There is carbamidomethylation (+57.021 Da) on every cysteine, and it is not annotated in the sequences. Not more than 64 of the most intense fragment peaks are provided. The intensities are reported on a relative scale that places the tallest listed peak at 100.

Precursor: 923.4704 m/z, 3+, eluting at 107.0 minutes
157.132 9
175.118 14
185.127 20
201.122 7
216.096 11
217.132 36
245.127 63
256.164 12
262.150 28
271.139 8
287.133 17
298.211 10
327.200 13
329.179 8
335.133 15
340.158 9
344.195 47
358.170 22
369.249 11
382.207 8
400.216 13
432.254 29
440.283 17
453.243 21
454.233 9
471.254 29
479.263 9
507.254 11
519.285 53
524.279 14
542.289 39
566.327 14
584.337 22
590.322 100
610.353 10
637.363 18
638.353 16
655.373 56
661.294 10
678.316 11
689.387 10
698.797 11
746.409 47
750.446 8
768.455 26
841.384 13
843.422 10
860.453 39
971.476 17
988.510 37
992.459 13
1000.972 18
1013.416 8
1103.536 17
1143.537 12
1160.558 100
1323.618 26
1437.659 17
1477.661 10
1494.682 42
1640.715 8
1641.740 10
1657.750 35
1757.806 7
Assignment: LAISQAAIPFVYGNYGDQNGVASGLSR (near certain)
Modifications: none | Calculated mass: 2767.3929 Da | Share of listed intensity explained: 82% | Bonds covered: 20 of 26
Fragment ions:
157.132 9 a2
175.118 14 y1
185.127 20 b2
201.122 7 internal IS
216.096 11 internal SQ
217.132 36 internal PF-CO
245.127 63 internal PF
256.164 12 internal AAI
262.150 28 y2
271.139 8 internal QAA
287.133 17 internal SQA
298.211 10 b3
327.200 13 ?
329.179 8 internal ISQ
335.133 15 internal YGN
340.158 9 ?
344.195 47 internal PFV
358.170 22 internal SQAA
369.249 11 ?
382.207 8 ?
400.216 13 internal AISQ
432.254 29 y4
440.283 17 ?
453.243 21 ?
454.233 9 ?
471.254 29 ?
479.263 9 ?
507.254 11 internal PFVY
519.285 53 y5
524.279 14 ?
542.289 39 ?
566.327 14 b6-H2O
584.337 22 b6
590.322 100 y6
610.353 10 ?
637.363 18 b7-H2O
638.353 16 b7-NH3
655.373 56 b7
661.294 10 ?
678.316 11 internal PFVYGN
689.387 10 y7
698.797 11 ?
746.409 47 y8
750.446 8 b8-H2O
768.455 26 b8
841.384 13 ?
843.422 10 y9-NH3
860.453 39 y9
971.476 17 y10-NH3
988.510 37 y10
992.459 13 y19-NH3^2+
1000.972 18 y19^2+
1013.416 8 ?
1103.536 17 y11
1143.537 12 y12-NH3
1160.558 100 y12
1323.618 26 y13
1437.659 17 y14
1477.661 10 y15-NH3
1494.682 42 y15
1640.715 8 y16-NH3
1641.740 10 ?
1657.750 35 y16
1757.806 7 ?

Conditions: The sample under study is from Nitrospira marina Nb-295. Experimental condition: strain: Nb-295; material: cells. Digestion: trypsin. MS used: Q Exactive.